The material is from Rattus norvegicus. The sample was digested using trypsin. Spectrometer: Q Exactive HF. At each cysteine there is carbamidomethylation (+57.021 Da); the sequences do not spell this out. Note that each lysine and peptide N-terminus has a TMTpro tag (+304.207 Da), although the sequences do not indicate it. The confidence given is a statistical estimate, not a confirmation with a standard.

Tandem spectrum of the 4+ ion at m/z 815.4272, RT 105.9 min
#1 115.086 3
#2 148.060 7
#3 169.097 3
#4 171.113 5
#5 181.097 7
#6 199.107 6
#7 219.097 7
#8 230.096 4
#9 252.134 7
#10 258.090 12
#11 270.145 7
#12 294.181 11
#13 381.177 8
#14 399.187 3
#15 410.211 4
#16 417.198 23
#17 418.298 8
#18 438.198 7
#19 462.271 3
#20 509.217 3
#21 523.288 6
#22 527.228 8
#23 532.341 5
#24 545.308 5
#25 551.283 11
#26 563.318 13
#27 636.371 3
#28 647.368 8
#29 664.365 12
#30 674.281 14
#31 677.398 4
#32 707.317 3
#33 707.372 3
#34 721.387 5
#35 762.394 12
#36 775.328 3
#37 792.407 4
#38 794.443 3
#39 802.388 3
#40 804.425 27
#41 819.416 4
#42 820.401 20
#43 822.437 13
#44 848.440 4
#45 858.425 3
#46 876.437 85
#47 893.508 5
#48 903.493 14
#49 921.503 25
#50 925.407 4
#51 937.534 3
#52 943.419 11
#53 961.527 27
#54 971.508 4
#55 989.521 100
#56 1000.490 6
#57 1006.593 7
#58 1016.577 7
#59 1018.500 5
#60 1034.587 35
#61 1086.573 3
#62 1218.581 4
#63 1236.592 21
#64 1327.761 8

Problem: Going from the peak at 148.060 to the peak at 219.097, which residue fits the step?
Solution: The spacing comes out at 71.037. That corresponds to alanine (A), residue mass 71.037.

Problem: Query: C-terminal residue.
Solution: Glutamate (E).

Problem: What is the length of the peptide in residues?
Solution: Number of residues: 30.

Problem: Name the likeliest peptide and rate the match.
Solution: LNDN[Deamidated]GGLPPGEGLLGTVLPPVPATPCPTAE (98%)

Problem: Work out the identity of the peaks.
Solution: 148.060 y1, 219.097 y2, 417.198 y4, 674.281 y6, 775.328 y7, 943.419 y9, 1236.592 y12, 418.298 b1, 532.341 b2, 647.368 b3, 762.394 b4, 819.416 b5, 876.437 b6, 989.521 b7, 1086.573 b8, 399.187 y4-H2O, 925.407 y9-H2O, 1218.581 y12-H2O, 802.388 b5-NH3, 858.425 b6-H2O, 971.508 b7-H2O, 848.440 a6, 961.527 a7, 169.097 int. PA, 171.113 int. GL, 181.097 int. TP-H2O, 199.107 int. TP, 230.096 int. PC-CO, 252.134 int. PPG, 258.090 int. PC, 270.145 int. PAT, 294.181 int. PPV, 381.177 int. PPGE, 438.198 int. PPGEG, 462.271 int. PPVPA, 527.228 int. PATPC, 551.283 int. PPGEGL, 563.318 int. PPVPAT

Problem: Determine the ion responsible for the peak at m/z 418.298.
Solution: You are looking at b1 at m/z 418.298, which corresponds to the first residue (L), charge 1+.

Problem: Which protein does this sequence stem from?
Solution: Neuronal-specific septin-3 (Septin3, Q9WU34), residues 329 to 358.